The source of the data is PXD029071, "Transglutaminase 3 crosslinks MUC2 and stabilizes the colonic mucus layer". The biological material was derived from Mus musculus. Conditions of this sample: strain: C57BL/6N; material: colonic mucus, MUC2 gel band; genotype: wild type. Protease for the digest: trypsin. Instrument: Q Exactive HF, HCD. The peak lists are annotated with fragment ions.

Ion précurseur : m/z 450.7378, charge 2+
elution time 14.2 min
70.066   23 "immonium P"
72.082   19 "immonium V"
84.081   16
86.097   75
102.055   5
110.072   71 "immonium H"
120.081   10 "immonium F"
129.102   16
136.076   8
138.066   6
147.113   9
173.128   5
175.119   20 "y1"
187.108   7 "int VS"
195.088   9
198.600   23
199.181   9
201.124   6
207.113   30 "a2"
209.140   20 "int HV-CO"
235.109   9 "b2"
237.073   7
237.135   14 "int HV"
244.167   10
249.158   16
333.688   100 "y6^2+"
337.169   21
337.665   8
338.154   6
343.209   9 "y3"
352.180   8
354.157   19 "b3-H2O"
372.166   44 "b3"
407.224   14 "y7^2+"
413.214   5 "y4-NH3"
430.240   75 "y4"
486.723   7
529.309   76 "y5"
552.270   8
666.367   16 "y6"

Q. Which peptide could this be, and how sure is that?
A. SFHVSPAR
ID confidence: 99%

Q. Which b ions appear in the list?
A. b2 and b3.

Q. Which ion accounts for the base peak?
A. The peak at m/z 333.688 comes from y6^2+, that is, the last 6 residues (HVSPAR), charge 2+.

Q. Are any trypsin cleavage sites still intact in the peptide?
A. Count: 0.